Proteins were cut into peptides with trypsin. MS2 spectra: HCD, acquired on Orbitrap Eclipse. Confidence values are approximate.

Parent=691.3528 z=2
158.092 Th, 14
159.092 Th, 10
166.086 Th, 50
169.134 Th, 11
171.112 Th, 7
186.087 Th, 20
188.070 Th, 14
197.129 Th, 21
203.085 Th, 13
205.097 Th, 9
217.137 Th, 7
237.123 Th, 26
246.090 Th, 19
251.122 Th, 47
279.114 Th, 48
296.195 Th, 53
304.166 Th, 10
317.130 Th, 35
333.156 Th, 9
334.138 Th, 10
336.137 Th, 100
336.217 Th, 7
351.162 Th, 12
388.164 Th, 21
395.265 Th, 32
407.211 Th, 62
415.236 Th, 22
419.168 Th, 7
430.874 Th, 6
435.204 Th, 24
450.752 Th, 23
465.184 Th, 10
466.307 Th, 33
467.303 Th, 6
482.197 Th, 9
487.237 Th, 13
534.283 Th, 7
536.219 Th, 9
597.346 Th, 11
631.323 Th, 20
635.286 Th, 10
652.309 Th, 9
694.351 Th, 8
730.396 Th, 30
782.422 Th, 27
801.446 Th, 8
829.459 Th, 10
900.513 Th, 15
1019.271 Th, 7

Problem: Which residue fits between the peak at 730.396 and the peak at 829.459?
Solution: Gap 99.063: valine (V), residue mass 99.068.

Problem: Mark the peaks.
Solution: y1 +F 166.086, y2 +A 237.123, y3 +N 351.162, y6 +VAM 652.309, b2 +MF 279.114, b3 +G 336.137, b4 +V 435.204, b6 +PV 631.323, b7 +V 730.396, b8 +V 829.459, b9 +A 900.513, y3-H2O 333.156, y3-NH3 334.138, y4-NH3 465.184, y5-NH3 536.219, y6-NH3 635.286, a2 251.122, a4 407.211, int NA-CO 158.092, int VP-CO 169.134, int VA 171.112, int NA 186.087, int VP 197.129, int AM 203.085, int FG 205.097, int MN 246.090, int VPV 296.195, int FGV 304.166, int AMNA 388.164, int VPVV 395.265

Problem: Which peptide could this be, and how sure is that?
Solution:
  MFGVPVVVAMNAF - near certain, 99%

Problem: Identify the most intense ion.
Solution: m/z 336.137 is b3: the first 3 residues (MFG), charge 1+.

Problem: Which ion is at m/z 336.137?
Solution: The peak at m/z 336.137 is b3: the first 3 residues (MFG), charge 1+.